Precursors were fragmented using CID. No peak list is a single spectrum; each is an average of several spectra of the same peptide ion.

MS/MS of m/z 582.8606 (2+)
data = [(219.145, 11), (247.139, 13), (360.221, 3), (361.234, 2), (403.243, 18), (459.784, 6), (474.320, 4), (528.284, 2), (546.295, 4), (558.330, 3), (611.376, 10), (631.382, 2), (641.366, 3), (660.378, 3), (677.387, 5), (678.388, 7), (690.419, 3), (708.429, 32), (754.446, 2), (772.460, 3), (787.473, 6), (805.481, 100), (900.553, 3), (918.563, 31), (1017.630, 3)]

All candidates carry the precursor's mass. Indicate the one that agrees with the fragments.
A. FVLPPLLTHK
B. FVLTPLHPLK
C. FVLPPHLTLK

Best fit: C
Count the b and y ions that match: 9 for A, 8 for B and 11 for C.

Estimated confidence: firm
Matched peaks:
  805.481 y7
  708.429 y6
  918.563 y8
  403.243 y7^2
  247.139 b2
  219.145 a2
  611.376 y5
  459.784 y8^2
  787.473 y7-H2O
  546.295 internal-PPHLT
  474.320 y4
  360.221 b3
  1017.630 y9
  690.419 y6-H2O
  900.553 y8-H2O
  361.234 y3